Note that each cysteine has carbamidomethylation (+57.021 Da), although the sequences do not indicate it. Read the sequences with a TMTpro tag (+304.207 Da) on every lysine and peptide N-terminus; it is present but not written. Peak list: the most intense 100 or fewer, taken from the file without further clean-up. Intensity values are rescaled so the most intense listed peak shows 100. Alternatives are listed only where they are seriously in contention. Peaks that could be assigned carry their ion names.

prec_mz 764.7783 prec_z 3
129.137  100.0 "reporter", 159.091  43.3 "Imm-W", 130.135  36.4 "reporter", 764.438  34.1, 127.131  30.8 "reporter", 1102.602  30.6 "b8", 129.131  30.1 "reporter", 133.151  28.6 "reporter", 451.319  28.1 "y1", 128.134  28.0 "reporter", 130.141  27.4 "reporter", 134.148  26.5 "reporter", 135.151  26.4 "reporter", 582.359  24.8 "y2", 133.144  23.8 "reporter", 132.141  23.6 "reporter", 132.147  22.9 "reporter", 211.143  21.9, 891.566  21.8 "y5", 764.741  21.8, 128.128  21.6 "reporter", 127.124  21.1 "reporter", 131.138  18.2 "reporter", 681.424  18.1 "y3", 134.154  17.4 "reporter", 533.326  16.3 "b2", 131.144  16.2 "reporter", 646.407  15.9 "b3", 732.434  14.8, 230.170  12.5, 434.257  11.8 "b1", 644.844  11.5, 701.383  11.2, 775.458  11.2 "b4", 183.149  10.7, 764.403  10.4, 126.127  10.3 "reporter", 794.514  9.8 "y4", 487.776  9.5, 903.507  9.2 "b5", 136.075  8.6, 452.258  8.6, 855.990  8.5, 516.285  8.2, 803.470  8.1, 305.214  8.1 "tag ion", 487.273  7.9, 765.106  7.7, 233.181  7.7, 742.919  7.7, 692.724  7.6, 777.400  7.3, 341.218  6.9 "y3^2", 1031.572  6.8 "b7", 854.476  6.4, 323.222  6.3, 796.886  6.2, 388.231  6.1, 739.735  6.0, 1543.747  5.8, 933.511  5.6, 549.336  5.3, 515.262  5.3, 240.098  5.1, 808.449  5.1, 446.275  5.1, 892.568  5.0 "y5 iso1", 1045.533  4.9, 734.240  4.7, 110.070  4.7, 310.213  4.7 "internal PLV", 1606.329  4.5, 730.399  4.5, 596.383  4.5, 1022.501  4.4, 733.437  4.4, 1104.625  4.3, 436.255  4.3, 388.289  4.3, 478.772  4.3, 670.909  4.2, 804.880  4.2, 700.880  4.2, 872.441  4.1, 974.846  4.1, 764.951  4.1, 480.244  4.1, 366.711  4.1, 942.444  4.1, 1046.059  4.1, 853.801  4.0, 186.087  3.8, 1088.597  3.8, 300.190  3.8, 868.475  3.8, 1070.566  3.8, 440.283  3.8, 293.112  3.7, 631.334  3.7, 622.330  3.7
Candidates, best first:
- EVLEQAGAWIPLVMK (very high)
Modifications: only the fixed ones
Monoisotopic mass: 2291.3209 Da
Error: -3.4 ppm
Explained intensity: 64%
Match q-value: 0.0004
Protein: Secreted frizzled-related protein 2 (SFRP2, Q96HF1)
Position in protein: 71-85
Neutral mass: 2291.313 Da
Order not shown by the fragments: A6-G7, W9-I10

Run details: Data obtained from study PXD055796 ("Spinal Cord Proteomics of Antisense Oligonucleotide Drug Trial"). Source organism: Homo sapiens. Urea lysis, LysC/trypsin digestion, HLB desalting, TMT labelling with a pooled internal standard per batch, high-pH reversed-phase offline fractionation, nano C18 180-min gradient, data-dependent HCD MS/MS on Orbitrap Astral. Experimental condition: run type: fraction series; material: spinal cord tissue; extract: high-pH reversed-phase peptide fraction; fraction: 28. Proteins were digested with trypsin. Fragmentation: HCD; instrument: Orbitrap Astral.